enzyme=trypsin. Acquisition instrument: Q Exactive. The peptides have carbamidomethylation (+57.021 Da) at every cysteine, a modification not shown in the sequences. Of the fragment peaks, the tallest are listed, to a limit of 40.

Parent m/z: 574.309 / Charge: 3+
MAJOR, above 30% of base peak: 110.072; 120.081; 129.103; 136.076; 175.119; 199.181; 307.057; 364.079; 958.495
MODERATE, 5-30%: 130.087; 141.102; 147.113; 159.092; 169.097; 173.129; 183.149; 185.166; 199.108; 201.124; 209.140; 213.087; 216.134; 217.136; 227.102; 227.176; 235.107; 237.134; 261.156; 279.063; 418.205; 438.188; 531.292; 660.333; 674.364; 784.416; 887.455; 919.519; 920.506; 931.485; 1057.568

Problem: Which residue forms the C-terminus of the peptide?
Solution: Arginine, symbol R.

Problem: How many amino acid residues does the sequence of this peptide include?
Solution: The peptide is 14 residues long.

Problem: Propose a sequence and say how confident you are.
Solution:
#1 LINWHVANLEIQDR | 99%

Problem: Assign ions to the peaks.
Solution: 110.07 -> Imm-H, 159.09 -> Imm-W, 175.12 -> y1, 199.18 -> a2, 227.18 -> b2, 418.21 -> y3, 438.19 -> NWH internal, 531.29 -> y4, 660.33 -> y5, 887.46 -> y7, 931.49 -> b8-NH3, 958.50 -> y8, 1057.57 -> y9

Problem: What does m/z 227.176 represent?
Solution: That peak, m/z 227.176, is b2: the first 2 residues (LI), charge 1+.